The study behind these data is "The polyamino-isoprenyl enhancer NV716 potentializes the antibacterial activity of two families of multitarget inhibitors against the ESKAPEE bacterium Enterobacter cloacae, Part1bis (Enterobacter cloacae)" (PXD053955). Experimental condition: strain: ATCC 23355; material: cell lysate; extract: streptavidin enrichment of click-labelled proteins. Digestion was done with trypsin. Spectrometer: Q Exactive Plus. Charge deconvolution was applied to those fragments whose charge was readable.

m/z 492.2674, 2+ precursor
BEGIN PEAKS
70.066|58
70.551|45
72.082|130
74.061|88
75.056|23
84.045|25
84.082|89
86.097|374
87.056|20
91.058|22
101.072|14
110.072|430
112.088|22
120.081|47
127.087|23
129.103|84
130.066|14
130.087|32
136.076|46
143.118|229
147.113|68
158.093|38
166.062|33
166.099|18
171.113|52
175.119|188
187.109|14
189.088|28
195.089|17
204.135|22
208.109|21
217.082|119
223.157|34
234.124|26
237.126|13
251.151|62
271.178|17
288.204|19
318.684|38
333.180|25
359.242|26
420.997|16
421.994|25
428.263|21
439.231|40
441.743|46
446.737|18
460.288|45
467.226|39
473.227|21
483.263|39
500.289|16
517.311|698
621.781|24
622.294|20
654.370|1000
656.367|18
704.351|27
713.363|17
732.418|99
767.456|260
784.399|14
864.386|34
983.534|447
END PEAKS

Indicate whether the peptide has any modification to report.
No, none.

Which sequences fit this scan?
TDLHGTAIR
Chance of being right: 99%

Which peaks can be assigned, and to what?
175.12: y1; 288.20: y2; 359.24: y3; 460.29: y4; 517.31: y5; 654.37: y6; 767.46: y7; 441.74: y8++; 217.08: b2; 467.23: b4; 158.09: y1-NH3; 271.18: y2-NH3; 500.29: y5-NH3; 318.68: y6-H2O++; 74.06: a1; 189.09: a2; 439.23: a4; 483.26: prec-H2O++; 983.53: prec; 195.09: int(HG); 223.16: int(LH-CO); 251.15: int(LH); 86.10: Imm-L/I; 110.07: Imm-H; 112.09: Imm-R-NH3

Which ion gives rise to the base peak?
The identity of the m/z 654.370 peak is y6: the last 6 residues (HGTAIR), charge 1+.

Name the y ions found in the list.
y1, y2, y3, y4, y5, y6, y7 and y8.

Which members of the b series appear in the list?
b2 and b4.

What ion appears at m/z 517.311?
At m/z 517.311 the ion is y5, which denotes the last 5 residues (GTAIR), charge 1+.